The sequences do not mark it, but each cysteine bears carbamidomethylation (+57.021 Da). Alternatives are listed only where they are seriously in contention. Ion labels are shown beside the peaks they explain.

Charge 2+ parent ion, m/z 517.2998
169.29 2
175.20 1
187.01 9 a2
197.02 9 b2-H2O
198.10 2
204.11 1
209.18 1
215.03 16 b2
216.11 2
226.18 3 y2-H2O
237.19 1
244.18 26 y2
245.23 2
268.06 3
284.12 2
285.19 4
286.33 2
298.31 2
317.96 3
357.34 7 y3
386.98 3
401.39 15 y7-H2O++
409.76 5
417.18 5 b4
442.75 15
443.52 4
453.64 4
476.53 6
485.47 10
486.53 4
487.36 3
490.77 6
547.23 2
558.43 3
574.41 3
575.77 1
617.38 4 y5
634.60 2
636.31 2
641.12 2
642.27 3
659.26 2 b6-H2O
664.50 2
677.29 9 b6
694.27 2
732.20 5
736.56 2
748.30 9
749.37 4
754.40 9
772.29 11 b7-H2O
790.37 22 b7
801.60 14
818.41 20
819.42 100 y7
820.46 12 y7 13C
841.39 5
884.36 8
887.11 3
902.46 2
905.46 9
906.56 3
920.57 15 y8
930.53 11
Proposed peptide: ITSDIFIPK
How sure: 99%
Precursor mass error: -0.5 ppm; Bond coverage: 5 of 8; Observed mass: 1032.585 Da

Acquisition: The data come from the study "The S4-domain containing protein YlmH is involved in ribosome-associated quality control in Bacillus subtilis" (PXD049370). Sampled organism(s): Bacillus subtilis subsp. subtilis str. 168. Recorded for this sample: strain: 168; material: cells; medium: LB; extract: anti-FLAG affinity pull-down, in-gel tryptic digest. Digest: trypsin. Measurements were performed with Q Exactive Plus as the instrument. Low-resolution MS/MS; allow 0.5 m/z on fragment masses.